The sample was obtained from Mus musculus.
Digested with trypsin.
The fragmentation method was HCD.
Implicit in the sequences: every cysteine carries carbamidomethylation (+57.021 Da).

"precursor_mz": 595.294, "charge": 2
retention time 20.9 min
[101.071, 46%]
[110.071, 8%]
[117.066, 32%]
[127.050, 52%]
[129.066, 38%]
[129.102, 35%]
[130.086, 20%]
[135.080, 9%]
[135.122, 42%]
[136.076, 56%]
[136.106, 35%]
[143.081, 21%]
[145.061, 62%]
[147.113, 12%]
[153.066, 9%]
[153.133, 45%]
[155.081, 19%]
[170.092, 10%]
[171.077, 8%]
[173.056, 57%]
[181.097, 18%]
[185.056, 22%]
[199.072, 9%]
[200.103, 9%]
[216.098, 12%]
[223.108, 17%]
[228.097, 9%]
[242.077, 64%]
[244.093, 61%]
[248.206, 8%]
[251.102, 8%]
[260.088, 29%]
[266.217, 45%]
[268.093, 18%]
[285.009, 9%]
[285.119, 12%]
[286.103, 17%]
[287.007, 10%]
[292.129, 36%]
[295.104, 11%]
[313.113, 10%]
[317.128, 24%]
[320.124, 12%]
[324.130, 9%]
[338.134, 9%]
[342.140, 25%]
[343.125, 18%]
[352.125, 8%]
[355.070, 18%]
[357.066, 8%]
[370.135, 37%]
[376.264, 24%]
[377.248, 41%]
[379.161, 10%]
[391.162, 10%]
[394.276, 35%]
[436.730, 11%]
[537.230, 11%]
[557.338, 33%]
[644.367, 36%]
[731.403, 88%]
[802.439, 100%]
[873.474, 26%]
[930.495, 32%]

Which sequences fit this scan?
1. GSDGAASSYQLK[Label:13C(6)], very strong

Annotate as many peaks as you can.
ion	m/z
Imm-Q	101.07
a2	117.07
b2-18	127.05
GA internal	129.07
y1-18	135.12
Imm-Y	136.08
y1-17	136.11
AA internal	143.08
b2	145.06
y1	153.13
DG internal	173.06
GAA internal	200.10
SY-28 internal	223.11
b3-18	242.08
DGA internal	244.09
y2-18	248.21
SY internal	251.10
b3	260.09
y2	266.22
YQ internal	292.13
SSY-18 internal	320.12
SSY internal	338.13
b5-18	370.14
y3-18	376.26
y3-17	377.25
SYQ internal	379.16
y3	394.28
y4	557.34
y5	644.37
y6	731.40
y7	802.44
y8	873.47
y9	930.50

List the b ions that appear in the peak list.
b2 and b3.

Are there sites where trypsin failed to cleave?
No site was missed.

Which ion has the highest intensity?
The annotation at m/z 802.439 is y7, which stands for the last 7 residues (ASSYQLK), charge 1+.

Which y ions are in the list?
y1, y2, y3, y4, y5, y6, y7, y8 and y9.